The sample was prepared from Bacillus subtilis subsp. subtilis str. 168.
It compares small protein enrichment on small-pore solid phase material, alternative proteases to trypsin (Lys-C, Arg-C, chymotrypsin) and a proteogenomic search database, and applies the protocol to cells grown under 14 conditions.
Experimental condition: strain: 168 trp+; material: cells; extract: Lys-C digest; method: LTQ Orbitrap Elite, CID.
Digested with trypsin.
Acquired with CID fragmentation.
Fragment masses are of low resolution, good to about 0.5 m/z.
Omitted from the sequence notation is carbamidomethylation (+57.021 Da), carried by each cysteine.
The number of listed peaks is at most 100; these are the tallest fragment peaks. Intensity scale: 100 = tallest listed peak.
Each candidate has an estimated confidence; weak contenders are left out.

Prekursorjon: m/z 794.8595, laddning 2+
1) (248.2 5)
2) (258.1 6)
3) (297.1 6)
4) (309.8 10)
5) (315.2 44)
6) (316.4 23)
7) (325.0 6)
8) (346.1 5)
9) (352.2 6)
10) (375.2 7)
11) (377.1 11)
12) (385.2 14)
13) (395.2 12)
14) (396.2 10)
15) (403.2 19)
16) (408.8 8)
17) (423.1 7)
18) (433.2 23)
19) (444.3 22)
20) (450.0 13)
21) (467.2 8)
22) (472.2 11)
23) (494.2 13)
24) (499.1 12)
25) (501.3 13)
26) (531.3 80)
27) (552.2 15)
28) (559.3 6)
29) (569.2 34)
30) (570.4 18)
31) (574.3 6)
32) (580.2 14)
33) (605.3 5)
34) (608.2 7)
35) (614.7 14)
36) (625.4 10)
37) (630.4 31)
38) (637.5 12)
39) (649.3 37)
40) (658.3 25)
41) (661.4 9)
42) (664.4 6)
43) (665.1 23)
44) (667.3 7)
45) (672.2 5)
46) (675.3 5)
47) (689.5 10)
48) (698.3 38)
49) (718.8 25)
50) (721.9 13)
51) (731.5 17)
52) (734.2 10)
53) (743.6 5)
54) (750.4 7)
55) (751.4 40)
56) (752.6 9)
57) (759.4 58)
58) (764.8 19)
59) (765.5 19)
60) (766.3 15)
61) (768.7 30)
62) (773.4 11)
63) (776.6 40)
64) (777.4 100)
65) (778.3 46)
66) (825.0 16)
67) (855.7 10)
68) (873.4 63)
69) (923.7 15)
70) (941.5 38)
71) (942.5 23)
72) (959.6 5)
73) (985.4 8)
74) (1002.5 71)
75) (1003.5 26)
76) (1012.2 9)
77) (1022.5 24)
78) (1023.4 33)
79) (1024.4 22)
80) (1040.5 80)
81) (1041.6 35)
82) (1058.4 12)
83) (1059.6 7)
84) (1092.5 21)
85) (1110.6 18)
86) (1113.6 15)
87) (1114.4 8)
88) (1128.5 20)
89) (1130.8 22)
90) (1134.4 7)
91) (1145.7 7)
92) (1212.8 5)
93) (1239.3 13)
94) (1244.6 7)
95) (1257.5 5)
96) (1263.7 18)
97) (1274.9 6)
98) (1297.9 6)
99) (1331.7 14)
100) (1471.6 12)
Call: EQSNQENEVSEPAK
Confidence: 0.99
Alternatives: none found
Mods: none
Error: +2.0 ppm
From protein: Probable flagellar hook-length control protein (fliK, P23451)
Precursor neutral mass: 1587.704 Da
Order taken from the database: E1-Q2, N4-Q5, P12-K14
Peak identities: 315.2 = y3; 444.3 = y4; 531.3 = y5; 630.4 = y6; 759.4 = y7; 873.4 = y8; 1002.5 = y9; 1244.6 = y11; 1331.7 = y12; 258.1 = b2; 1058.4 = b9; 985.4 = y9-NH3; 569.2 = b5-H2O; 698.3 = b6-H2O; 941.5 = b8-H2O; 1040.5 = b9-H2O; 1128.5 = b10-NH3; 1257.5 = b11-NH3; 559.3 = a5; 942.5 = b8-H2O M+1; 1003.5 = y9 M+1; 1041.6 = b9-H2O M+1